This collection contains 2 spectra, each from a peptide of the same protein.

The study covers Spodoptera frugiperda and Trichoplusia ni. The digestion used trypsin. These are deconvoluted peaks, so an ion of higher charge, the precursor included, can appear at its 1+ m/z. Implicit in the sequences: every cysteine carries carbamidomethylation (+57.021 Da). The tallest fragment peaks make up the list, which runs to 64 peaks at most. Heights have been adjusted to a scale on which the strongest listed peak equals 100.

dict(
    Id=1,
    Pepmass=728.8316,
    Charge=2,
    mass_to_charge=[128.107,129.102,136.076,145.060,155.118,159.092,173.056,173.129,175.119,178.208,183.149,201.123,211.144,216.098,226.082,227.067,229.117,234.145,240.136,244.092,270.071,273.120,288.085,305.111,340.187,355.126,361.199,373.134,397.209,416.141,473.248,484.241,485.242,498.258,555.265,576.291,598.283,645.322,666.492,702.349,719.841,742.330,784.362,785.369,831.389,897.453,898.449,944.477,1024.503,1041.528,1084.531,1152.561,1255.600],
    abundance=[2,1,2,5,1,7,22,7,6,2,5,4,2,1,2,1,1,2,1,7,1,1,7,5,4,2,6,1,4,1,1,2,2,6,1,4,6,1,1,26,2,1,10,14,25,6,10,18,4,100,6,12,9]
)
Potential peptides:
1) [Carbamyl]-EDQPLEGFHWR - 90%
Fragment ions: 1041.528 y8, 702.349 y5, 831.389 y6, 173.056 b1, 944.477 y7, 1152.561 y9-NH3, 288.085 b2, 244.092 int DQ, 159.092 imm(W), 498.258 y3, 361.199 y2, 175.119 y1, 183.149 int PL-CO, 145.060 a1, 340.187 int PLE, 576.291 y9-H2O^2, 1024.503 y8-NH3, 397.209 int PLEG, 211.144 int PL, 216.098 int DQ-CO, 645.322 y4, 416.141 b3, 270.071 b2-H2O

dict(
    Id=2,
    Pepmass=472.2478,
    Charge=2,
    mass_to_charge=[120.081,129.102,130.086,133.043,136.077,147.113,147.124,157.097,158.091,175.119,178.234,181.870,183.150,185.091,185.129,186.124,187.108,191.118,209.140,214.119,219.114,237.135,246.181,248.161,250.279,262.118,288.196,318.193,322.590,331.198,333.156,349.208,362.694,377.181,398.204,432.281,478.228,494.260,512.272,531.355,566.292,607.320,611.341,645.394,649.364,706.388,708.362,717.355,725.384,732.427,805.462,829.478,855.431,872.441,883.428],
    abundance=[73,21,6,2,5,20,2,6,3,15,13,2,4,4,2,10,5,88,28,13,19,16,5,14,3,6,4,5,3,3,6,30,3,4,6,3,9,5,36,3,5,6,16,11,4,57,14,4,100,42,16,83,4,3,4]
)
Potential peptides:
1) AFNVYTTK - 99%
Fragment ions: 725.384 y6, 191.118 a2, 120.081 imm(F), 512.272 y4, 349.208 y3, 129.102 y1-H2O, 147.113 y1, 219.114 b2, 611.341 y5, 708.362 y6-NH3, 248.161 y2, 214.119 int NV, 186.124 int NV-CO, 478.228 int NVYT, 130.086 y1-NH3, 262.118 int FN, 333.156 b3, 136.077 imm(Y), 494.260 y4-H2O, 377.181 int NVY, 855.431 y7-NH3, 331.198 y3-H2O, 872.441 y7

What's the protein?
Atlastin-like isoform X1 (LOC113501762, A0A7E5WDP5, Trichoplusia ni).

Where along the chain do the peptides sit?
EDQPLEGFHWR (87-97), AFNVYTTK (677-684).

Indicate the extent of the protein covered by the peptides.
Coverage by residue: 19 of 770 (2%).